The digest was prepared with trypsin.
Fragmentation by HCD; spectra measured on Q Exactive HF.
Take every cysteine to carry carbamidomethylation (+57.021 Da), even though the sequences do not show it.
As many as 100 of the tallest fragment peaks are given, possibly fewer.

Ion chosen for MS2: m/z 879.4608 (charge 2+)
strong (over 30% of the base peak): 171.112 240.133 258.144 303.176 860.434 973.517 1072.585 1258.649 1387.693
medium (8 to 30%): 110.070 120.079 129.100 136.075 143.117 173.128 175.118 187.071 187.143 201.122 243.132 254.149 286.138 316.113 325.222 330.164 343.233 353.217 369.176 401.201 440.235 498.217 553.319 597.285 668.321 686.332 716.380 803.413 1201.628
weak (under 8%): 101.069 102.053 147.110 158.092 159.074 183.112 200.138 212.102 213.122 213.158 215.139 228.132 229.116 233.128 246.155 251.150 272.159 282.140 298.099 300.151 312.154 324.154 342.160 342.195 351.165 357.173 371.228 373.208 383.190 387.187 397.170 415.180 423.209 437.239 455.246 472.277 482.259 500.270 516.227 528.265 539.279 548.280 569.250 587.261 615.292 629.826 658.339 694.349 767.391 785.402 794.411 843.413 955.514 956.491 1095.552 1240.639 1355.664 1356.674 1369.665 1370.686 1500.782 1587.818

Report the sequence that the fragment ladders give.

Precursor neutral mass is 1756.907 Da (m/z 879.4608, charge state 2+).

Starting from water plus a proton (19.018), the y series reads from the C-terminus:
y1 175.118: +156.100 = R
y2 246.155: +71.037 = A
y3 303.176: +57.021 = G
y4 440.235: +137.059 = H
y5 553.319: +113.084 = L/I
y6 716.380: +163.061 = Y
y7 803.413: +87.033 = S
y8 860.434: +57.021 = G
y9 973.517: +113.083 = L/I
y10 1072.585: +99.068 = V
y11 1201.628: +129.043 = E
y12 1258.649: +57.021 = G
y13 1387.693: +129.044 = E
y14 1500.782: +113.089 = L/I
y15 1587.818: +87.036 = S
Gap between the last y ion and the whole peptide (MH+): 170.10 = a gap that fits A + V, or G + L/I (order open)

The b series is read from the N-terminus and starts from a proton (1.007):
b2 171.112: +170.105 = a gap that fits A + V, or G + L/I (order open)
b3 258.144: +87.032 = S
b4 371.228: +113.084 = L/I
b5 500.270: +129.042 = E
b ion 686.332: +186.062 = a gap that fits W, or A + D, or E + G (order open)
b ion 785.402: +99.070 = V
b ion 955.514: +170.112 = a gap that fits A + V, or G + L/I (order open)

These singly charged ions give only part of the sequence: {170.105}SLEGEVLGSYLHGAR. L = Leu or Ile.

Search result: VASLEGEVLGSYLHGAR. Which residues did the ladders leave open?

Gap 170.105 -> VA (170.106)
Whole peptide: calculated 1756.911 Da, measured 1756.907.

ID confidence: very high
Peak assignments: 175.12 (y1); 246.16 (y2); 303.18 (y3); 440.24 (y4); 553.32 (y5); 716.38 (y6); 803.41 (y7); 860.43 (y8); 973.52 (y9); 1072.59 (y10); 1201.63 (y11); 1258.65 (y12); 629.83 (y12^2); 1387.69 (y13); 694.35 (y13^2); 1500.78 (y14); 1587.82 (y15); 794.41 (y15^2); 171.11 (b2); 258.14 (b3); 371.23 (b4); 500.27 (b5); 686.33 (b7); 785.40 (b8); 955.51 (b10); 158.09 (y1-NH3); 423.21 (y4-NH3); 843.41 (y8-NH3); 956.49 (y9-NH3); 1240.64 (y12-H2O); 240.13 (b3-H2O); 353.22 (b4-H2O); 482.26 (b5-H2O); 539.28 (b6-H2O); 668.32 (b7-H2O); 767.39 (b8-H2O); 143.12 (a2); 343.23 (a4); 472.28 (a5); 658.34 (a7); 173.13 (internal-SL-CO); 183.11 (internal-SL-H2O); 187.07 (internal-EG); 201.12 (internal-SL); 213.16 (internal-VL); 215.14 (internal-LE-CO); 229.12 (internal-EV); 243.13 (internal-LE); 251.15 (internal-LH); 286.14 (internal-GEV); 298.10 (internal-EGE-H2O); 312.15 (internal-SLE-H2O); 316.11 (internal-EGE); 330.16 (internal-SLE); 387.19 (internal-SLEG); 415.18 (internal-EGEV); 102.05 (immonium E); 110.07 (immonium H); 136.08 (immonium Y)
Further peaks fit a co-eluting peptide: AVTEPYPGAFSYLGQR, 2+, precursor 878.44. Ions: 272.16 (b3); 401.20 (b4); 1095.55 (y10); 1355.66 (y12)